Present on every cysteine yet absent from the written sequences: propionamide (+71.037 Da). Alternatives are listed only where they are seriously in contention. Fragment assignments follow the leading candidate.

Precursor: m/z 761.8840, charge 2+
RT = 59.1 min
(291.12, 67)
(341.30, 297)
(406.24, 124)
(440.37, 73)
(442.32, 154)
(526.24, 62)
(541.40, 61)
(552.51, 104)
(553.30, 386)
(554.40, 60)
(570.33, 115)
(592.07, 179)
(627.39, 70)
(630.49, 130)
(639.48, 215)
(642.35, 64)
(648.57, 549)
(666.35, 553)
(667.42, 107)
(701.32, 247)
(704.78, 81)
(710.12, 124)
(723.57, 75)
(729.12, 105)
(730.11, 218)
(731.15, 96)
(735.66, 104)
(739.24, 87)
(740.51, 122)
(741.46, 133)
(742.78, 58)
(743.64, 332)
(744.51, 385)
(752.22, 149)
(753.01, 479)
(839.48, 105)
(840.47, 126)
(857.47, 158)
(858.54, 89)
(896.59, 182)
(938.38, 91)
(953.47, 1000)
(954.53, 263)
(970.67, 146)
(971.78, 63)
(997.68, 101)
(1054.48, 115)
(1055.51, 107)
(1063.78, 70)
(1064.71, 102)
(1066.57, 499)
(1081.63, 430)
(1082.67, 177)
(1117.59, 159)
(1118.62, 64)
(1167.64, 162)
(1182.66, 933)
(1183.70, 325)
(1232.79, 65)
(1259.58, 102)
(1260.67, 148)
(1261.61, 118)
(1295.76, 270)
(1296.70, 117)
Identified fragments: 291.12 y3 +GSK, 406.24 y4 +D, 553.30 y5 +M(+15.99), 666.35 y6 +L, 896.59 y8 +MV, 953.47 y9 +G, 1081.63 y10 +Q, 541.40 y10++, 1182.66 y11 +T, 592.07 y11++, 1295.76 y12 +L, 648.57 y12++, 341.30 b3 +NLL, 442.32 b4 +T, 570.33 b5 +Q, 627.39 b6 +G, 857.47 b8 +MV, 970.67 b9 +L, 1117.59 b10 +M(+15.99), 1232.79 b11 +D, 740.51 b7-H2O, 741.46 b7-NH3, 839.48 b8-H2O, 840.47 b8-NH3, 753.01 parent-H2O++, 554.40 y5 iso1, 667.42 y6 iso1, 858.54 b8 iso1, 954.53 y9 iso1, 971.78 b9 iso1, 1082.67 y10 iso1, 1118.62 b10 iso1, 1183.70 y11 iso1, 1296.70 y12 iso1
Possible identities:
  NLLTQGMVLM(+15.99)DGSK (prob. 0.99)
Modifications: oxidation on M10; Intensity explained: 65%; Bond coverage: 9 of 13; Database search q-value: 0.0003; Precursor neutral mass: 1521.753 Da

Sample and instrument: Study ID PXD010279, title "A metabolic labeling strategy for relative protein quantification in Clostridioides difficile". Organism: Clostridioides difficile 630. Conditions of this sample: strain: 630Δerm; material: cells; extract: cytosolic protein fraction; medium: brain heart infusion (BHI) complex medium; time: late exponential phase; internal standard: 15N-labelled cells grown on 15N-CDCM. Cleaved with trypsin. The measurements used LTQ Orbitrap Velos as the mass spectrometer and CID for fragmentation. MS2 resolution: low (0.5 m/z tolerance).